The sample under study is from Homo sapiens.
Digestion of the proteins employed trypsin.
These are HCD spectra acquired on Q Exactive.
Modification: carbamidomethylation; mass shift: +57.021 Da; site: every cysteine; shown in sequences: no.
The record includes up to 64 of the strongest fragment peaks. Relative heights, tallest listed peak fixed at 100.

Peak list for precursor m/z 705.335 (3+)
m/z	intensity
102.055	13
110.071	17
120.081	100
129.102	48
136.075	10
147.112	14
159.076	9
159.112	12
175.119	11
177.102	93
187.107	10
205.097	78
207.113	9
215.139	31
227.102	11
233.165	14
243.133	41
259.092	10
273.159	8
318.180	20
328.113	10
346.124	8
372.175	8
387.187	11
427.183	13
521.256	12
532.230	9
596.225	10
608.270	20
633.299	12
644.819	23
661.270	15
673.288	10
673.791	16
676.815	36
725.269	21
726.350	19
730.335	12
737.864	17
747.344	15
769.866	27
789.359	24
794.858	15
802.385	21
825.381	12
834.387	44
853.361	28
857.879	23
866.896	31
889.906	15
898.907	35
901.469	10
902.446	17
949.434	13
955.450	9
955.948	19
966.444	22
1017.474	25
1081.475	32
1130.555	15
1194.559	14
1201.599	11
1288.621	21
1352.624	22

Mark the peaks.
175.119: y1 | 596.225: y4 | 725.269: y5 | 853.361: y6 | 427.183: y6 2+ | 966.444: y7 | 1081.475: y8 | 1194.559: y9 | 633.299: y10 2+ | 1352.624: y11 | 676.815: y11 2+ | 726.350: y12 2+ | 769.866: y13 2+ | 834.387: y14 2+ | 898.907: y15 2+ | 955.450: y16 2+ | 205.097: b2 | 318.180: b3 | 661.270: y5-CH4SO | 789.359: y6-CH4SO | 902.446: y7-CH4SO | 1017.474: y8-CH4SO | 532.230: y8-H2O 2+ | 1130.555: y9-CH4SO | 1201.599: y10-CH4SO | 1288.621: y11-CH4SO | 644.819: y11-CH4SO 2+ | 737.864: y13-CH4SO 2+ | 802.385: y14-CH4SO 2+ | 825.381: y14-H2O 2+ | 889.906: y15-H2O 2+ | 177.102: a2 | 159.076: SA internal | 159.112: SV-CO internal | 187.107: SV internal | 215.139: LE-CO internal | 243.133: LE internal | 259.092: EE internal | 328.113: EES-H2O internal | 346.124: EES internal | 372.175: LEE internal | 387.187: SALD internal | 102.055: imm(E) | 120.081: imm(F) | 955.948: y16 2+ iso1

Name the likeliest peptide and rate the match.
GFLEESVSALDIKENCM[Oxidation]R
How sure: very high
Not ruled out: none found

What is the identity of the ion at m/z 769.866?
Peak at m/z 769.866, assigned y13 2+: the last 13 residues (SVSALDIKENCMR), charge 2+.

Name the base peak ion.
For m/z 120.081, the assignment is imm(F): the immonium ion of phenylalanine.